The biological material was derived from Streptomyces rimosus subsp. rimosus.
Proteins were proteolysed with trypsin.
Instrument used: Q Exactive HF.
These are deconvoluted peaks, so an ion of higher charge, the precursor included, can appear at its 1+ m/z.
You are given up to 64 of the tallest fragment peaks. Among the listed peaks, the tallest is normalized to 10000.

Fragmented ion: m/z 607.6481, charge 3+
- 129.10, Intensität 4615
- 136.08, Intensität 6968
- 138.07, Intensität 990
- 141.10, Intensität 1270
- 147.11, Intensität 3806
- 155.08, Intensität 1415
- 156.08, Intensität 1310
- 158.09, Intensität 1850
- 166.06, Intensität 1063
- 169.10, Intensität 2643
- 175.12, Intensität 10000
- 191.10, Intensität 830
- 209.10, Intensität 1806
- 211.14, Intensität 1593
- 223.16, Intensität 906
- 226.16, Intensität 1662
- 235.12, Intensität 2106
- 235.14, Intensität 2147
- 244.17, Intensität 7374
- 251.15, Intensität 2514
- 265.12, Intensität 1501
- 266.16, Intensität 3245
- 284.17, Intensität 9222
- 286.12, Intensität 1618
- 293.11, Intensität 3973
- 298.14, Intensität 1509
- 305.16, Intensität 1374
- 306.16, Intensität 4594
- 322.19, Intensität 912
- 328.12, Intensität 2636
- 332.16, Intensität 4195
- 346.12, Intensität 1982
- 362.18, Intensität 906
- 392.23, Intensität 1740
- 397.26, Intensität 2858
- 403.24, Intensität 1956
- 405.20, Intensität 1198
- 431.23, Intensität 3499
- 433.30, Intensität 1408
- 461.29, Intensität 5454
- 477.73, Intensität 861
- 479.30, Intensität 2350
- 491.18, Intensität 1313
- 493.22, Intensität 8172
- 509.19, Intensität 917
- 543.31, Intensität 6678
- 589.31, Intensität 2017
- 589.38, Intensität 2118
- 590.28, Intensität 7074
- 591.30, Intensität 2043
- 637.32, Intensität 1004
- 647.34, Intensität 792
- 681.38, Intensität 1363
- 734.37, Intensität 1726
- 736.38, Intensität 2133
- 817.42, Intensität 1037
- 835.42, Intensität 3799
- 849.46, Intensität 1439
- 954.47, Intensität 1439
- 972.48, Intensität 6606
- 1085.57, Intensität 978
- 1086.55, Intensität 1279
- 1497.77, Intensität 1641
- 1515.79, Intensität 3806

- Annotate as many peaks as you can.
  147.11 y1 | 244.17 y2 | 647.34 y7 | 734.37 y8 | 835.42 y9 | 972.48 y10 | 1085.57 y11 | 1515.79 y15 | 169.10 b2 | 306.16 b3 | 637.32 b6 | 736.38 b7 | 849.46 b8 | 129.10 y1-H2O | 226.16 y2-H2O | 954.47 y10-H2O | 477.73 y10-H2O 2+ | 1497.77 y15-H2O | 141.10 a2 | 332.16 internal PAY | 431.23 internal PAYV | 681.38 internal PAYVIH | 136.08 immonium Y

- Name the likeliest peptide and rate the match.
  PAHPAYVIHTSGSTGTPK
Match confidence: 99%

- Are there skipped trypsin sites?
  Zero.

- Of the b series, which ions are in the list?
  b2, b3, b6, b7 and b8.

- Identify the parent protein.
  Tyrocidine synthase 3 (tycC3, A0ABY3YY77), residues 1598 to 1615.

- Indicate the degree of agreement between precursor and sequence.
  The calculated value is m/z 607.6478, and the resulting error is +0.4 ppm.